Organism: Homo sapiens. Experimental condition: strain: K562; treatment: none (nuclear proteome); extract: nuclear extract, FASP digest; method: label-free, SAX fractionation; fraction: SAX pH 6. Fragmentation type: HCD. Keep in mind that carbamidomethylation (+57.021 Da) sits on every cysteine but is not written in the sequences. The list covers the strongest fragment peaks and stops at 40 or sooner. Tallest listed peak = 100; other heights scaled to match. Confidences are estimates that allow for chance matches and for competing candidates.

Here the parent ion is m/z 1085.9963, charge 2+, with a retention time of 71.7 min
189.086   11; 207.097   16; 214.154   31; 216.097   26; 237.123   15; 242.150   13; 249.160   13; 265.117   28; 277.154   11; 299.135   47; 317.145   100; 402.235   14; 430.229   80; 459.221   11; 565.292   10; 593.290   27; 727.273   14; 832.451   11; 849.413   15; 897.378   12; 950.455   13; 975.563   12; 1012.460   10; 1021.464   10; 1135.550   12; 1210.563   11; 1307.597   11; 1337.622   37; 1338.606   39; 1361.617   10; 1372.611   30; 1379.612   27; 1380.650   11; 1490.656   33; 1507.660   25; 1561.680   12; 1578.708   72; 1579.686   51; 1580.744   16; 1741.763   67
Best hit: TSQIYAQDENATHTQLYTS
Certainty: 99%
Could also be: nothing close
Protein's organism: Homo sapiens
Precursor neutral mass: 2169.978 Da
Order not shown by the fragments: T1-S2, D8-A11, H13-Y17, T18-S19
Fragment ions: y2 at 207.097; y7 at 849.413; y8 at 950.455; y12 at 1379.612; y13 at 1507.660; y14 at 1578.708; y15 at 1741.763; b2 at 189.086; b3 at 317.145; b4 at 430.229; b5 at 593.290; y14-NH3 at 1561.680; b3-H2O at 299.135; a4 at 402.235; internal-QI-CO at 214.154; internal-SQ at 216.097; internal-YT-CO at 237.123; internal-QI at 242.150; internal-IY-CO at 249.160; internal-YT at 265.117; internal-IY at 277.154